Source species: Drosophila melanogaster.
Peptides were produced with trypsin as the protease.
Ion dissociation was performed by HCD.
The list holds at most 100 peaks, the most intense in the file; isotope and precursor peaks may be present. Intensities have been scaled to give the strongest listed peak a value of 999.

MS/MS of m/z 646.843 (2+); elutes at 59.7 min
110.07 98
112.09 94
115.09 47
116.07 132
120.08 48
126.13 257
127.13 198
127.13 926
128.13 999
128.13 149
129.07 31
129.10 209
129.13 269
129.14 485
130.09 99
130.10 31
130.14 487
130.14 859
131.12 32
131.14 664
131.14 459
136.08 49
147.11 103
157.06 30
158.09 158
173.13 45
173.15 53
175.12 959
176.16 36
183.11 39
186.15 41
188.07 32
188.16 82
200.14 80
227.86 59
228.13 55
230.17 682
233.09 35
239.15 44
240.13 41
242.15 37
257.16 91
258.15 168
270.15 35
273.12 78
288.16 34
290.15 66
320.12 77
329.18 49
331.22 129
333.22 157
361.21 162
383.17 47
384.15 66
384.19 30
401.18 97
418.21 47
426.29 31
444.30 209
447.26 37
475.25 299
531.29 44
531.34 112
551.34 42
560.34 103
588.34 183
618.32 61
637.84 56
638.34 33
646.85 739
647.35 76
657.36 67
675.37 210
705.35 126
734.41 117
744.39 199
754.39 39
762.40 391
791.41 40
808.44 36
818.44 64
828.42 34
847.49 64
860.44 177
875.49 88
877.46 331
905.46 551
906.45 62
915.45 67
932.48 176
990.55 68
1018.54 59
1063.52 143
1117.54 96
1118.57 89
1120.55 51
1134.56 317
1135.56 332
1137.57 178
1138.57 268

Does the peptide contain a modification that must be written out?
Yes, modified as follows: a TMT 6/10/11-plex tag on the N-terminus.

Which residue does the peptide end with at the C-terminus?
Arginine [R].

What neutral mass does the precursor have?
Evaluating 2 × (m/z − 1.00728) gives 1291.671 Da.

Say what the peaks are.
128.13 reporter ion, 175.12 y_1, 127.13 reporter ion, 130.14 reporter ion, 646.85 prec(2+), 230.17 intact tag, 131.14 reporter ion, 130.14 reporter ion, 129.14 reporter ion, 131.14 reporter ion, 762.40 b_5, 475.25 b_2, 129.13 reporter ion, 126.13 reporter ion, 675.37 b_4, 744.39 b_5-H2O, 127.13 reporter ion, 588.34 b_3, 932.48 y_8, 361.21 b_1, 158.09 y_1-NH3, 333.22 a_1, 128.13 reporter ion, 705.35 y_6, 734.41 a_5, 560.34 a_3, 401.18 y_3-NH3, 112.09 R-NH3 immonium, 1118.57 b_8, 875.49 b_6, 273.12 y_2-NH3, 647.35 prec(2+) 13C, 657.36 b_4-H2O, 915.45 y_8-NH3, 290.15 y_2, 818.44 y_7, 847.49 a_6, 618.32 y_5, 637.84 prec-H2O(2+), 329.18 int SIQ, 418.21 y_3, 531.29 y_4, 447.26 a_2, 270.15 int LSS-H2O, 288.16 int LSS, 638.34 prec-H2O(2+) 13C

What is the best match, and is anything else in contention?
(tmt)-MNLSSIQDR
ID confidence: almost certain
Runners-up: none in contention

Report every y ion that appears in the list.
y1, y2, y3, y4, y5, y6, y7 and y8.

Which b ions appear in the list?
b1, b2, b3, b4, b5, b6 and b8.

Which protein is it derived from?
ADP-ribosylation factor-like protein 8 (Arl8, Q9VHV5), residues 147 to 155.